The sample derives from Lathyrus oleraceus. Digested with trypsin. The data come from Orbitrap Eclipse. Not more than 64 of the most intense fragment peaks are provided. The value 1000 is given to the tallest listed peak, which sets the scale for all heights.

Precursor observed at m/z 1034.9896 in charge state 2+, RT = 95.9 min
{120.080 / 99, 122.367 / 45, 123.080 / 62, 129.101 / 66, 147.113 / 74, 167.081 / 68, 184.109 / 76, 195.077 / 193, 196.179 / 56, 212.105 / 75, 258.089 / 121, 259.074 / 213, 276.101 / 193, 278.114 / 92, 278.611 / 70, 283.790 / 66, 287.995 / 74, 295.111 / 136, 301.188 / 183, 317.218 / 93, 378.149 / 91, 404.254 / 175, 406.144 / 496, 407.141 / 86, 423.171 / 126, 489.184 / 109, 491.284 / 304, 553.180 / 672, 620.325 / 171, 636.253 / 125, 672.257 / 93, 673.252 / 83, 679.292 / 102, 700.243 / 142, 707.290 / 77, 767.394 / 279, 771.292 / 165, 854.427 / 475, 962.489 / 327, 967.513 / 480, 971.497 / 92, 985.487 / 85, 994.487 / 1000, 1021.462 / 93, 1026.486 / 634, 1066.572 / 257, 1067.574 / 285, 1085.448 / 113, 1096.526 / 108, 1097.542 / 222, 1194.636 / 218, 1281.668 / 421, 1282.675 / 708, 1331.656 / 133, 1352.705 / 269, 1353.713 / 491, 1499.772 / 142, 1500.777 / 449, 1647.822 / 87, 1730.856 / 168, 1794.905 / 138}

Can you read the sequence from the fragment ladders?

For precursor m/z 1034.9896 and charge 2+: neutral mass 2067.965 Da.

y ions read from the C-terminal end; the starting point is water plus a proton (19.018):
y1 147.113: +128.095 = K
y3 317.218: +170.105 = a gap (could be A + V, or G + L/I, in either order)
y4 404.254: +87.036 = S
y5 491.284: +87.030 = S
y6 620.325: +129.041 = E
y7 767.394: +147.069 = F
y8 854.427: +87.033 = S
y9 967.513: +113.086 = L/I
y10 1066.572: +99.059 = V
y11 1194.636: +128.064 = Q
y12 1281.668: +87.032 = S
y13 1352.705: +71.037 = A
y14 1499.772: +147.067 = F
MH+ exceeds the last y ion by 569.20, corresponding to a gap, not read here

Here is the b series, read from the N-terminus and starting from a proton (1.007):
b2 276.101: +275.094 = a gap (could be M(+15.99) + Q, in either order)
b3 423.171: +147.070 = F

b 423.171 plus y 1499.772 differs from the neutral mass plus two protons by 147.04 = M(+15.99)

Combined: <gap 275.094>FM(ox)FASQVLSFESS<gap 170.105>K. These steps give only the mass of each gap. Each L may be isoleucine.

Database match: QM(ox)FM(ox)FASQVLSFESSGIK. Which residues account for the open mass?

275.094: QM(ox), 275.094 by calculation
170.105: GI, 170.106 by calculation
The whole peptide comes to 2067.965 Da, against 2067.965 measured.

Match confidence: near certain
Annotated peaks:
- 553.180: b(4)-NH3+
- 406.144: b(3)-NH3+
- 967.513: y(9)+
- 854.427: y(8)+
- 1281.668: y(12)+
- 491.284: y(5)+
- 1067.574: y(10)+ iso1
- 767.394: y(7)+
- 1352.705: y(13)+
- 1066.572: y(10)+
- 1194.636: y(11)+
- 259.074: b(2)-NH3+
- 276.101: b(2)+
- 404.254: y(4)+
- 620.325: y(6)+
- 1499.772: y(14)+
- 700.243: b(5)-NH3+
- 295.111: internal M(ox)F
- 423.171: b(3)+
- 258.089: b(2)-H2O+
- 1085.448: b(9)-NH3+
- 120.080: Imm-F
- 317.218: y(3)+
- 212.105: b(2)-CH4SO+
- 147.113: y(1)+
- 129.101: y(1)-H2O+